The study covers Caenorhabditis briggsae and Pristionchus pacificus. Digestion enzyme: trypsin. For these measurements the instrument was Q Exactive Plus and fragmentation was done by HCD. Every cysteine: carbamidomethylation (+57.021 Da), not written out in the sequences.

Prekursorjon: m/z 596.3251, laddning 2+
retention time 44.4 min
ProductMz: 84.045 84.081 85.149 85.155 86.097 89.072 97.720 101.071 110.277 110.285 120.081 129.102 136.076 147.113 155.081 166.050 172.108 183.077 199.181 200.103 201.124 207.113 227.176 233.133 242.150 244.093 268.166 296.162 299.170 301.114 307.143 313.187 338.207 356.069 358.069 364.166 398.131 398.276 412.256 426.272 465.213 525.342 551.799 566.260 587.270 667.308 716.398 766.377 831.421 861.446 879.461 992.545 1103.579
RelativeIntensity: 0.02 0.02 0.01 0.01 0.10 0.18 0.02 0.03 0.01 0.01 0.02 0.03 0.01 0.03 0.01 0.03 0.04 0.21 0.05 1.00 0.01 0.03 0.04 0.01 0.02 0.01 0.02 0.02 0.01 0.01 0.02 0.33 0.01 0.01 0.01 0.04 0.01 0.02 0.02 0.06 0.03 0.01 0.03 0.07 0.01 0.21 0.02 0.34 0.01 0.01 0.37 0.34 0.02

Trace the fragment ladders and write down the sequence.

Precursor: m/z 596.3251; charge: 2+; neutral mass: 1190.636 Da.

y series, C-terminal end first, starting from the mass of water plus a proton (19.018):
y1 147.113: +128.095 = K
y2 307.143: +160.030 = C(+57.02)
y3 364.166: +57.023 = G
y4 465.213: +101.047 = T
y5 566.260: +101.047 = T
y6 667.308: +101.048 = T
y7 766.377: +99.069 = V
y8 879.461: +113.084 = L/I
y9 992.545: +113.084 = L/I
The whole peptide (MH+) lies 199.10 above the last y ion, matching possibly A + Q

b series, read from the N-terminus, beginning at a proton (1.007):
b2 200.103: +199.096 = possibly A + Q
b3 313.187: +113.084 = L/I
b4 426.272: +113.085 = L/I
b5 525.342: +99.070 = V

The steps fix [gap 199.096]LLVTTTGCK, where a mass stands for residues that they leave open. I and L are not distinguished.

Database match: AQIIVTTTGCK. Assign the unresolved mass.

Gap 199.096 -> AQ (199.096)
Whole peptide: calculated 1190.633 Da, measured 1190.636.

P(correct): 99%
Fragment ions: 147.113 [y1+], 307.143 [y2+], 364.166 [y3+], 465.213 [y4+], 566.260 [y5+], 667.308 [y6+], 766.377 [y7+], 879.461 [y8+], 992.545 [y9+], 200.103 [b2+], 313.187 [b3+], 426.272 [b4+], 525.342 [b5+], 129.102 [y1-H2O+], 861.446 [y8-H2O+], 1103.579 [y10-NH3+], 551.799 [y10-H2O++], 183.077 [b2-NH3+], 296.162 [b3-NH3+], 172.108 [a2+], 398.276 [a4+], 199.181 [internal II-CO], 201.124 [internal VT], 227.176 [internal II], 242.150 [internal QI], 84.045 [immonium Q-NH3], 84.081 [immonium K-NH3], 86.097 [immonium L/I], 101.071 [immonium Q]